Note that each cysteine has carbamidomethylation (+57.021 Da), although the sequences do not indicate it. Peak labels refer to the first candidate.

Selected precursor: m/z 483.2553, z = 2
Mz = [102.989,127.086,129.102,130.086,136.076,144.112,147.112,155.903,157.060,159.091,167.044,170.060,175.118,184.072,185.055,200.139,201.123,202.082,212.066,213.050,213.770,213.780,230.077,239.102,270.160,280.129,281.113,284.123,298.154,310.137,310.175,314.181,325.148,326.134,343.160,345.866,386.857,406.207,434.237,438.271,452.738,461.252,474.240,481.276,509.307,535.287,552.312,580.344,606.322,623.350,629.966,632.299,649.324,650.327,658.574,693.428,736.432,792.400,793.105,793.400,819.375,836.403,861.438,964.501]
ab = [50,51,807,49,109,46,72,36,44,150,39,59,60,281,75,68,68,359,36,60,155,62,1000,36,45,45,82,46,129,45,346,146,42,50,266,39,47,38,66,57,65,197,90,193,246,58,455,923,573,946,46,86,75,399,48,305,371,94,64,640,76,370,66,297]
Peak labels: 230.077 -> b2, 623.350 -> y5, 129.102 -> y1-18, 606.322 -> y5-17, 552.312 -> y4, 736.432 -> y6, 202.082 -> a2, 310.175 -> y2, 343.160 -> b3, 481.276 -> y3, 314.181 -> int(AAK(+43.01)), 136.076 -> imm Y, 147.112 -> y1, 213.050 -> b2-17, 535.287 -> y4-17, 326.134 -> b3-17, 130.086 -> y1-17, 325.148 -> b3-18, 406.207 -> int(AK(+43.01)Y), 212.066 -> b2-18
Candidate peptides:
#1 NDIAAK(+43.01)YK (highly likely, 90%)
PTMs: carbamylation on K6
Molecular formula: C42H68N12O14
Calculated monoisotopic mass: 964.4978 Da
Precursor mass error: -1.8 ppm
Explained intensity: 50%
Bonds covered: 6 of 7
Precursor neutral mass: 964.496 Da

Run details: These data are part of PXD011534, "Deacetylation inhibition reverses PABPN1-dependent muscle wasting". Origin (species): Mus musculus. The study asks how reduced PABPN1 levels cause muscle wasting by comparing proteome and acetylome of mouse muscles expressing shRNA against PABPN1 with control muscles. Acetylated peptides were enriched with anti-acetyl-lysine beads and analysed alongside total proteomes. The sample: genotype: PABPN1 knockdown (shRNA); extract: acetyl-lysine peptide enrichment. Enzyme: trypsin. Mass spectrometer used: Q Exactive.